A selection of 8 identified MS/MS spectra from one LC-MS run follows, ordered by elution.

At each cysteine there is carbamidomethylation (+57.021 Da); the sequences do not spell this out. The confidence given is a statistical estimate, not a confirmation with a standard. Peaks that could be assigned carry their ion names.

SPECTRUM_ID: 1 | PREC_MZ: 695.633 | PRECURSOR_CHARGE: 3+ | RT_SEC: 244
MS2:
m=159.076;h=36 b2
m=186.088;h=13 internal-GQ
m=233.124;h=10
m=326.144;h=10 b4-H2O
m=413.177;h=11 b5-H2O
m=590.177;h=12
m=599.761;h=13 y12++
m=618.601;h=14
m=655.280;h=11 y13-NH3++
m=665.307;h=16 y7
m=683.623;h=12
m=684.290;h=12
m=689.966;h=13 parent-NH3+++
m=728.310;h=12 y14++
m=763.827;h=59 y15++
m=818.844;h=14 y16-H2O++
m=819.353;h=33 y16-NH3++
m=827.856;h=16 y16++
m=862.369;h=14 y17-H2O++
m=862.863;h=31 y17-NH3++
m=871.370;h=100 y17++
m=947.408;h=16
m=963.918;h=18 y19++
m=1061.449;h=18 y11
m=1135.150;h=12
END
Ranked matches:
#1 GTGQSQAEQHDSGHSGSSAEK (0.90)

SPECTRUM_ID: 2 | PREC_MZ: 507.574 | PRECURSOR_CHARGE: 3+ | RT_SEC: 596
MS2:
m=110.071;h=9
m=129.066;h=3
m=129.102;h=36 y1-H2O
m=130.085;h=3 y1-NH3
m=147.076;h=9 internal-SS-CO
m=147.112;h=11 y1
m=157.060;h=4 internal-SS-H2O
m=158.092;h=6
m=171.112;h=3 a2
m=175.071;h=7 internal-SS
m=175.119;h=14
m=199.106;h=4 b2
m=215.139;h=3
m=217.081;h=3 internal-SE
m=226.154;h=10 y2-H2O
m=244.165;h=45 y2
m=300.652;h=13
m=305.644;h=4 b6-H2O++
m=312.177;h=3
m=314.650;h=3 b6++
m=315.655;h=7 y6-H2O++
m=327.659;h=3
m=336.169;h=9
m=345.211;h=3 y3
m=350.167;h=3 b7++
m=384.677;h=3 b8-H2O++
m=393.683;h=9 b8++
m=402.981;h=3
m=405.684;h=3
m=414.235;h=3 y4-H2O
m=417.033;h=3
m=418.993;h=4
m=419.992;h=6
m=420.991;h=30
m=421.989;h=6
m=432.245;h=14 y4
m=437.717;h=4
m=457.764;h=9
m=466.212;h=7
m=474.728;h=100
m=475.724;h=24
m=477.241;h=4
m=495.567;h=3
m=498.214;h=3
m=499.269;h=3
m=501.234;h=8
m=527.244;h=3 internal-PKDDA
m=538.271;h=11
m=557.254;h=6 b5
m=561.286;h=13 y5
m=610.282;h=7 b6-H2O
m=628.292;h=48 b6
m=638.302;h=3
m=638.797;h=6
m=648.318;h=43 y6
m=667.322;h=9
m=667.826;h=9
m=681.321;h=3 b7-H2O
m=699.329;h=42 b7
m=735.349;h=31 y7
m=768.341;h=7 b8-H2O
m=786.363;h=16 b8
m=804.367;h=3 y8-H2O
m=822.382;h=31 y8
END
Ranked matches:
#1 TPKDDAASSSESTPK (0.99)

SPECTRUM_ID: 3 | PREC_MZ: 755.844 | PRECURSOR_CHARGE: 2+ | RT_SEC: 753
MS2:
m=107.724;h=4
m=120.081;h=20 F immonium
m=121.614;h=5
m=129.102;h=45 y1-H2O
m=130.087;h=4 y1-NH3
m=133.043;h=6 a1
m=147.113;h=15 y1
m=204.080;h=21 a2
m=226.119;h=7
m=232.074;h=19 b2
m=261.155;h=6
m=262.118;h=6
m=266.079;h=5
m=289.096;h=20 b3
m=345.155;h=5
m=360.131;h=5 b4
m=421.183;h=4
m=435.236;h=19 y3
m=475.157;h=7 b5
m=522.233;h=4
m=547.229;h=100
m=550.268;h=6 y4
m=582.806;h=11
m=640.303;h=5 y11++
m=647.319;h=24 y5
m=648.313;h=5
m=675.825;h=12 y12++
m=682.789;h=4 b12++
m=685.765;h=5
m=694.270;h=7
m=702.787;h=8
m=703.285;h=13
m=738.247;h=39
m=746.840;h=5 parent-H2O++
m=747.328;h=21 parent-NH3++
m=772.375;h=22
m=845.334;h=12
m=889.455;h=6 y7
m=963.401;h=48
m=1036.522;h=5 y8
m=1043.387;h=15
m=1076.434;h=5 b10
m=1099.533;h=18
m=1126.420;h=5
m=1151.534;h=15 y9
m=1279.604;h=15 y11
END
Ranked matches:
#1 CAGADFNKPDCKK (0.99)

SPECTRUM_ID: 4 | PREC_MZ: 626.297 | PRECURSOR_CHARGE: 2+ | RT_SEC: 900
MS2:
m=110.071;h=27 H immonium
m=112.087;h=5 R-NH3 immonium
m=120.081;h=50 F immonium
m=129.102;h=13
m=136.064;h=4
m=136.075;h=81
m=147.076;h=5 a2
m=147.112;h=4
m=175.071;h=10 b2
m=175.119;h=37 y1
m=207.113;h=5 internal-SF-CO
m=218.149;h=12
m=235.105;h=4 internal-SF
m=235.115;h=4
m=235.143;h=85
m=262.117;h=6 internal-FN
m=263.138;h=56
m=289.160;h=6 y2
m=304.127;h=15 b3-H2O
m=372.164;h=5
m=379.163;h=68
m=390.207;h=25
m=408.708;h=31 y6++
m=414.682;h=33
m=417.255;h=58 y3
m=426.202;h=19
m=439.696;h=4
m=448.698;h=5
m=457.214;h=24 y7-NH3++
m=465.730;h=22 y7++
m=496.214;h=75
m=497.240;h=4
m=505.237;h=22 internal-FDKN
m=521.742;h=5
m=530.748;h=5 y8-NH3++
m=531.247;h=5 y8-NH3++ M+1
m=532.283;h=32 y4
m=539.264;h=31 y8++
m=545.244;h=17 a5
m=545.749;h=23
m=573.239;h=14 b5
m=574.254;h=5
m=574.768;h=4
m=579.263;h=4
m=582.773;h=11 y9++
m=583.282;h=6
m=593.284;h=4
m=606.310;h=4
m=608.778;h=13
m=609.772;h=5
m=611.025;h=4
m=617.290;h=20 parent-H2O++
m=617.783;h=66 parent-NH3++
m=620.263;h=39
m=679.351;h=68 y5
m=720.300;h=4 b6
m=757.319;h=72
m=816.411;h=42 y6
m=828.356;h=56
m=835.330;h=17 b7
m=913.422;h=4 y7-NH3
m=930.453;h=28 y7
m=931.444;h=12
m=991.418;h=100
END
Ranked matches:
#1 SSFNHFDKNR (0.99)

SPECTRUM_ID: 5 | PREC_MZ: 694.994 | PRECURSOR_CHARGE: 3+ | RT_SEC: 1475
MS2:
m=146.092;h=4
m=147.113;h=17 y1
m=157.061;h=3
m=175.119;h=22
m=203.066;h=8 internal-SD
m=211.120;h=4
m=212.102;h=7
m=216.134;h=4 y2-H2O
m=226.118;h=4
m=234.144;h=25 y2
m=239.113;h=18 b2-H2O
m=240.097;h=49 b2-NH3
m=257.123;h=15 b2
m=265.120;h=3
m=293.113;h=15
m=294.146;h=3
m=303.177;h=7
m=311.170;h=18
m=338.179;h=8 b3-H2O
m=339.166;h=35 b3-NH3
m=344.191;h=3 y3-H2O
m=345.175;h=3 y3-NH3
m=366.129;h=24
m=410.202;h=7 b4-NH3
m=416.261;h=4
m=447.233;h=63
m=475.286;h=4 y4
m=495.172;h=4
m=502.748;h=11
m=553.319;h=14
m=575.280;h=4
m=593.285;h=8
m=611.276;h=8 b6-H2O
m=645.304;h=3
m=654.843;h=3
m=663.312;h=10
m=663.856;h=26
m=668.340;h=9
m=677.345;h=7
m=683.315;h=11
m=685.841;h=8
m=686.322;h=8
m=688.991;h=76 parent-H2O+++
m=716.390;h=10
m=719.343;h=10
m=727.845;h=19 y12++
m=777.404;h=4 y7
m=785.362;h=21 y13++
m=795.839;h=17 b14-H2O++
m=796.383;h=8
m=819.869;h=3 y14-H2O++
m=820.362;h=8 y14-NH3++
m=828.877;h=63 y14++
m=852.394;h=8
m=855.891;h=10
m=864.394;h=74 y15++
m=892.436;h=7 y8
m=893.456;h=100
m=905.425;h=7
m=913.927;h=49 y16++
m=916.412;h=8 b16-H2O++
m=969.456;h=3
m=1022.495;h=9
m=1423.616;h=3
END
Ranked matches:
#1 QQVASDENYRDSTNLQSK (0.99)

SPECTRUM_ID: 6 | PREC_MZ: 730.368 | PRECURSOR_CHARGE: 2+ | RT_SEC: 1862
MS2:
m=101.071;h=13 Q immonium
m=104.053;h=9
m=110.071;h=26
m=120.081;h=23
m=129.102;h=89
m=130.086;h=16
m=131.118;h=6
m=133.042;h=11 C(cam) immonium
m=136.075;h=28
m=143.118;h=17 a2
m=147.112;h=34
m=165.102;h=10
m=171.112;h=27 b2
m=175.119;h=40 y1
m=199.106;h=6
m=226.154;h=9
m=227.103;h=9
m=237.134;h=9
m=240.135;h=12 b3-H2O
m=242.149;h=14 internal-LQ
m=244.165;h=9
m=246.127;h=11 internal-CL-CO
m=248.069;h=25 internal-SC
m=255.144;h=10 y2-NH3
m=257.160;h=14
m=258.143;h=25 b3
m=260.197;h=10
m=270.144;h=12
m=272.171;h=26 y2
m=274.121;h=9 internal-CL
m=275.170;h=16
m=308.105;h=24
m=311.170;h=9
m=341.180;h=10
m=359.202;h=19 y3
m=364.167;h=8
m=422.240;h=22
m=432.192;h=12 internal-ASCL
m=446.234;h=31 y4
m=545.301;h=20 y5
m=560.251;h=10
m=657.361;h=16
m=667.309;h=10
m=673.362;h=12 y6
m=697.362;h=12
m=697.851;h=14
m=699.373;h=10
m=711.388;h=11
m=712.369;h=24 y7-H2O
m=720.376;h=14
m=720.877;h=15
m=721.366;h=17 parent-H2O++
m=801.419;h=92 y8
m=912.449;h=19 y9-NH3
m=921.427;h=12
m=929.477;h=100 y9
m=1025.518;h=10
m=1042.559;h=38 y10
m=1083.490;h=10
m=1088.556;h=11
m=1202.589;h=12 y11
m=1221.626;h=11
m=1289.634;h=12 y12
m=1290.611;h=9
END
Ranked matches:
#1 VASCLQAGQVSSPR (0.99)

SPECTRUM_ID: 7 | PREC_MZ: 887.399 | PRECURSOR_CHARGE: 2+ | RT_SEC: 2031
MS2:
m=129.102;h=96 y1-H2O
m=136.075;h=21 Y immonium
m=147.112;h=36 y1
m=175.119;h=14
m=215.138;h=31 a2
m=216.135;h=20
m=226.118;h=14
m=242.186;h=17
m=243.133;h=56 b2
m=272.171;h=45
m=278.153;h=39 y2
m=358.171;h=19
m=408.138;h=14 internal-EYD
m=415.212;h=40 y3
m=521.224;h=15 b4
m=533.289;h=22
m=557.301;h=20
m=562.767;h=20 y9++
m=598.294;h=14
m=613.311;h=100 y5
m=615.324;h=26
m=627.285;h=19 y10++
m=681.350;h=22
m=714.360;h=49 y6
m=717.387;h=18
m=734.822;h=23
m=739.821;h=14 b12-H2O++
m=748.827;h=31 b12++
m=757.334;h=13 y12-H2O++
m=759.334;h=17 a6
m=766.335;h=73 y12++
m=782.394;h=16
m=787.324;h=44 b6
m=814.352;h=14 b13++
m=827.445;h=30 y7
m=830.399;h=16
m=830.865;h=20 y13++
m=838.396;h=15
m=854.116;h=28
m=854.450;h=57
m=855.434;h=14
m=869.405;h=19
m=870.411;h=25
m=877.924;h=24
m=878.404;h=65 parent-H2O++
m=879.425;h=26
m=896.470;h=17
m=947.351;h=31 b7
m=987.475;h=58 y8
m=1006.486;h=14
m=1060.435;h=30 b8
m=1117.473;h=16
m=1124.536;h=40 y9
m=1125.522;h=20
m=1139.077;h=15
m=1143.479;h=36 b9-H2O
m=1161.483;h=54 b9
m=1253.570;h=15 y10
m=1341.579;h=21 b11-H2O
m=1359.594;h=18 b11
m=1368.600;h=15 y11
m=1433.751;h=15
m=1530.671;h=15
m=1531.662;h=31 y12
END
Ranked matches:
#1 IEYDEHCLTPTHMK (0.99)

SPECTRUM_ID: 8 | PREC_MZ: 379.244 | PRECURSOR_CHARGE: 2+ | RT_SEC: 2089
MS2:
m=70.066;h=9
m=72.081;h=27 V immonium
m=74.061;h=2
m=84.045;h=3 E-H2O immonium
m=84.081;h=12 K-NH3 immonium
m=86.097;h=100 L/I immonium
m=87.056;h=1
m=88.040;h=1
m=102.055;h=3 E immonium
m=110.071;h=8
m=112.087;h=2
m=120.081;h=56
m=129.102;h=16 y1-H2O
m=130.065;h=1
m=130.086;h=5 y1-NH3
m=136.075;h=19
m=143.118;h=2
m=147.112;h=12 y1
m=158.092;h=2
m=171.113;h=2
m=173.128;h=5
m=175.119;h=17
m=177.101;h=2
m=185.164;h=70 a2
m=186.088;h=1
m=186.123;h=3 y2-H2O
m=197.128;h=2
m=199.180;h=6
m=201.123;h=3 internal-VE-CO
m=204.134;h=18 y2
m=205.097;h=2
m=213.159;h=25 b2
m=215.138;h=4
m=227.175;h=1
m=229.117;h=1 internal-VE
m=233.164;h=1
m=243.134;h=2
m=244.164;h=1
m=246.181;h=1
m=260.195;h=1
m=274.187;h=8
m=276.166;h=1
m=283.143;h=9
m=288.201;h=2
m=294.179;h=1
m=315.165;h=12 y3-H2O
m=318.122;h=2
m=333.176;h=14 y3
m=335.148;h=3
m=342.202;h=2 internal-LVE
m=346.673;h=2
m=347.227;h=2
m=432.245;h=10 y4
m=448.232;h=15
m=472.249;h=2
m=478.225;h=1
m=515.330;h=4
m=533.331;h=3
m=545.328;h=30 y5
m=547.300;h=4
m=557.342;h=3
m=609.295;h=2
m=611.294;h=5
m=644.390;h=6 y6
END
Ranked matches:
#1 LVLVEGK (0.99)

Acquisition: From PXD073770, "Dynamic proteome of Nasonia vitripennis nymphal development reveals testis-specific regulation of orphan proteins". organism=Nasonia vitripennis. The digesting enzyme was trypsin. Instrument | Q Exactive HF.